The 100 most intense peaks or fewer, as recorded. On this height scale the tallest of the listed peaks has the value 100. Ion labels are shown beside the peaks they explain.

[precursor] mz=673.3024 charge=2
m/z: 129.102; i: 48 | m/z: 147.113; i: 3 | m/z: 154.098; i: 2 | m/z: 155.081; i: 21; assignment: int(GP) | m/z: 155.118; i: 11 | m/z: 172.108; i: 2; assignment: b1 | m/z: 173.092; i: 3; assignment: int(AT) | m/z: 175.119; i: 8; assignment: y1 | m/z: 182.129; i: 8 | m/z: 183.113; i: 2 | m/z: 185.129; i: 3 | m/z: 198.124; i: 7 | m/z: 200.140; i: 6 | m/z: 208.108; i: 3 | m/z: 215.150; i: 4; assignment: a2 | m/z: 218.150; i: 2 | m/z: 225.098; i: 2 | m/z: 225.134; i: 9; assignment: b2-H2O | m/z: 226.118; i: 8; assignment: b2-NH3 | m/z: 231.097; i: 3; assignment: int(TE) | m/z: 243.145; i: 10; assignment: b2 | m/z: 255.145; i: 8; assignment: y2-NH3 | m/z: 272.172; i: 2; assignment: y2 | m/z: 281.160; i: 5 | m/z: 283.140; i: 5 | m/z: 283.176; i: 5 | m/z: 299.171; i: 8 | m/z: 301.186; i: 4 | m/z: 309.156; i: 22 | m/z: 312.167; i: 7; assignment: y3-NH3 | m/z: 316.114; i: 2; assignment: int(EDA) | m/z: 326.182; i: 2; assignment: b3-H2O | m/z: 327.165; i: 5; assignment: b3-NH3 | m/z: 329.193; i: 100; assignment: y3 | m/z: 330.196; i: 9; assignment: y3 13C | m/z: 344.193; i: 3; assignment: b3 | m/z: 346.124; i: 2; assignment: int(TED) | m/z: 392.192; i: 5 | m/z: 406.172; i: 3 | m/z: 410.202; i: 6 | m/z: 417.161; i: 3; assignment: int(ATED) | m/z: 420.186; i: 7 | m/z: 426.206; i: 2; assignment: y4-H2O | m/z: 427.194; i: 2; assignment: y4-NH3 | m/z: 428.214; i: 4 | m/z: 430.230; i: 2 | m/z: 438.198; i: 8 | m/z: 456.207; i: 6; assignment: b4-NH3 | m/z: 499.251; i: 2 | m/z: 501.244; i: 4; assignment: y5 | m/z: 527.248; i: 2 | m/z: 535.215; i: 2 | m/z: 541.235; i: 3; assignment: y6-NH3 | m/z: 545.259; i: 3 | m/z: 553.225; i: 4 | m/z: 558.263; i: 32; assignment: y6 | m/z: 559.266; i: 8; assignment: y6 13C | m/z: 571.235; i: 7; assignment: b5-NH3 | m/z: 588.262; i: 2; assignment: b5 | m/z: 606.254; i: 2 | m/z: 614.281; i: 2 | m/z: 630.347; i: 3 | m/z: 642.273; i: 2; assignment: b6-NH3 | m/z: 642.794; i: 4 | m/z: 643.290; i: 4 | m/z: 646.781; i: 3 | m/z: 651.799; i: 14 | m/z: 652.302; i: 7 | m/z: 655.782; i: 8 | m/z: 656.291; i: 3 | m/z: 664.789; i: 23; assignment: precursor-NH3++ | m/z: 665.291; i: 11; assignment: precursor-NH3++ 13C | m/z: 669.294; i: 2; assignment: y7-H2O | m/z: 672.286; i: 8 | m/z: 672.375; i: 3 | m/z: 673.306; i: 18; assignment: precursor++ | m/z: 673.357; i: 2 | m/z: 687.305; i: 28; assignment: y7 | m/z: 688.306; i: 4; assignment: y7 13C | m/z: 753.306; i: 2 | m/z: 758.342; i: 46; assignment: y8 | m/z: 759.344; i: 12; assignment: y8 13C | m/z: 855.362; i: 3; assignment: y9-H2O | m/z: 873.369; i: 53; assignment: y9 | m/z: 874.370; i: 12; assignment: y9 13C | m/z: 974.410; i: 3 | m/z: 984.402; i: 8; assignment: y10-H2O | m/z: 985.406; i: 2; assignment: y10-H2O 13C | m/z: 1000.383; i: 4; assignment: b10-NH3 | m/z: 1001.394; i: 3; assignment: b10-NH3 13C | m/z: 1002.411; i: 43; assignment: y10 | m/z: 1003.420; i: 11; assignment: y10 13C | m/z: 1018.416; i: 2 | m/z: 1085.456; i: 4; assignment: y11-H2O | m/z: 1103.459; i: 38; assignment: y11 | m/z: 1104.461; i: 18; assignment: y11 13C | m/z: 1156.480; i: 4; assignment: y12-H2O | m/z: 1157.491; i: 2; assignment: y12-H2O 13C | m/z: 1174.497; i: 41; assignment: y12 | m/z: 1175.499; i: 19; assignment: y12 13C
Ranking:
#1 (carb)-KATEDAEGGDGPR	very high, 99%
Modifications: carbamylation on the N-terminus | Molecular formula: C52H84N18O24 | Error: -0.3 ppm | Share of listed intensity explained: 73% | Bond coverage: 11 of 12 | Protein's organism: Homo sapiens | Neutral mass: 1344.590 Da | Order not shown by the fragments: G9-D10

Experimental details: In terms of species, the sample is from Homo sapiens. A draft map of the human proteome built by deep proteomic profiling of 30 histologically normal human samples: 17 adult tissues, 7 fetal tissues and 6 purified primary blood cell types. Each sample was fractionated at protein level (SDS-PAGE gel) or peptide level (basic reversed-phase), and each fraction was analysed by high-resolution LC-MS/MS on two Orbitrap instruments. The sample: clinical group: histologically normal; time: adult; material: CD4+ T cells; extract: basic reversed-phase peptide fractionation; method: basic reversed-phase fractionation, LTQ Orbitrap Elite; fraction: 18. The sample was digested using trypsin. Fragmentation method: HCD.